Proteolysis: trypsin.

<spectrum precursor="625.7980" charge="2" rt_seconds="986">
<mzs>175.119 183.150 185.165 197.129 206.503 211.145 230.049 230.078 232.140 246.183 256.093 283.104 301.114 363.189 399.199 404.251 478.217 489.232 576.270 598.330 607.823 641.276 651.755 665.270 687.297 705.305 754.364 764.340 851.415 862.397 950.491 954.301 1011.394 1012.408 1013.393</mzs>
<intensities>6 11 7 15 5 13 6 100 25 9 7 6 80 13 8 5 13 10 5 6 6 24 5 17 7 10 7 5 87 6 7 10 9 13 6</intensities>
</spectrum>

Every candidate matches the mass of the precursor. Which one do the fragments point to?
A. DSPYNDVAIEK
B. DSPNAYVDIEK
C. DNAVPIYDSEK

Select C (DNAVPIYDSEK).

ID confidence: confident
Peak labels: 183.150 (int PI-CO), 197.129 (int VP), 211.145 (int PI), 230.078 (b2), 283.104 (b3-H2O), 301.114 (b3), 363.189 (y3), 478.217 (y4), 489.232 (int PIYD), 576.270 (int PIYDS), 641.276 (y5), 754.364 (y6), 851.415 (y7), 950.491 (y8)